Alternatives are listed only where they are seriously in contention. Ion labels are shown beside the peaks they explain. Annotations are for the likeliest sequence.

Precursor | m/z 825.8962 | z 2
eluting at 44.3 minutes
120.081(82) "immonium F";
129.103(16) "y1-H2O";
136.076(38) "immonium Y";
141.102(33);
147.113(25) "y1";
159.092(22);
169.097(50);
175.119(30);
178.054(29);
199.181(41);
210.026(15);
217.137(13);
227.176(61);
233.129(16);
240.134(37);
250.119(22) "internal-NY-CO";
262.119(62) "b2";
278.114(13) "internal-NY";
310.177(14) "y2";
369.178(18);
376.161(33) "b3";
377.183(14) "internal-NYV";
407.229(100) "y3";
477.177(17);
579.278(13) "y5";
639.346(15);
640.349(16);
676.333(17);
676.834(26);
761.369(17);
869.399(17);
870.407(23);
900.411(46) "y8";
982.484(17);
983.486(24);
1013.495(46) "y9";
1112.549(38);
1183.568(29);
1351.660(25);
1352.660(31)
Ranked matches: {"FNNYVLGTYGDPYK": "99%"}
Modifications: none | Elemental formula: C78H107N17O23 | Precursor mass error: +3.2 ppm | Intensity explained: 44% | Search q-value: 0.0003 | Precursor neutral mass: 1649.778 Da

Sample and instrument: Sampled organism(s): Macrostomum lignano. Sample details: strain: DV1; material: tail tissue; extract: deglycosylated. Proteolysis: trypsin. Instrument and fragmentation method: Q Exactive, HCD.